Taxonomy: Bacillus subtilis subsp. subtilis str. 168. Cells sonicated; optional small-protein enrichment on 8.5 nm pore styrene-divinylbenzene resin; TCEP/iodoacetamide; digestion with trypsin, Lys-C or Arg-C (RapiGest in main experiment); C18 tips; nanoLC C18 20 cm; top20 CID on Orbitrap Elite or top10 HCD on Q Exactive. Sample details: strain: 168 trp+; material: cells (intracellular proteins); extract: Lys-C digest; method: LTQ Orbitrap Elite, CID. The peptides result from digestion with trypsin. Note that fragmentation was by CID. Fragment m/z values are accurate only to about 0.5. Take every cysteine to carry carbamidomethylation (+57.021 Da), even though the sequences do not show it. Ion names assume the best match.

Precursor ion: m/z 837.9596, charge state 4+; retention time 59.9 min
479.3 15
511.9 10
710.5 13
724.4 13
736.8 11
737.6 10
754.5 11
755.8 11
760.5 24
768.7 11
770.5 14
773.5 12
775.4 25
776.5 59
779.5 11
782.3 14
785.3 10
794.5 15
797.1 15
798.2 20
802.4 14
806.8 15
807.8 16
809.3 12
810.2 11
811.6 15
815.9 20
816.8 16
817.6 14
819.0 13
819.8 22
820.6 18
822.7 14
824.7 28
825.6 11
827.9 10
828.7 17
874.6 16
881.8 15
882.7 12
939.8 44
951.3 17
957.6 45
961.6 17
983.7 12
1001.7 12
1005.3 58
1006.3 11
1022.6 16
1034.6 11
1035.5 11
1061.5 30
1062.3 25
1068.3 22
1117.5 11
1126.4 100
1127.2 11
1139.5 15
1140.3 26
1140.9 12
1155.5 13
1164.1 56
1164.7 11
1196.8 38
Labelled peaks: 773.5 [y7], 957.6 [y9], 1164.1 [y21²⁺], 776.5 [y21³⁺], 710.5 [b6], 824.7 [b7], 1022.6 [b9], 511.9 [b9²⁺], 724.4 [b13²⁺], 1140.3 [b20²⁺], 1196.8 [b21²⁺], 825.6 [b7 13C]
Match: RLIDIVNPTPQTVDALM[+15.9949]R[+0.9840]LDLPSGVDIEIK (long shot, 35%) or RLIDIVNPTPQ[+0.9840]TVDALM[+15.9949]RLDLPSGVDIEIK (long shot, 30%) or RLIDIVNPTPQTVDALM[+15.9949]RLDLPSGVDIEIK via the M+1 peak (long shot, 15%) or other (long shot, 20%)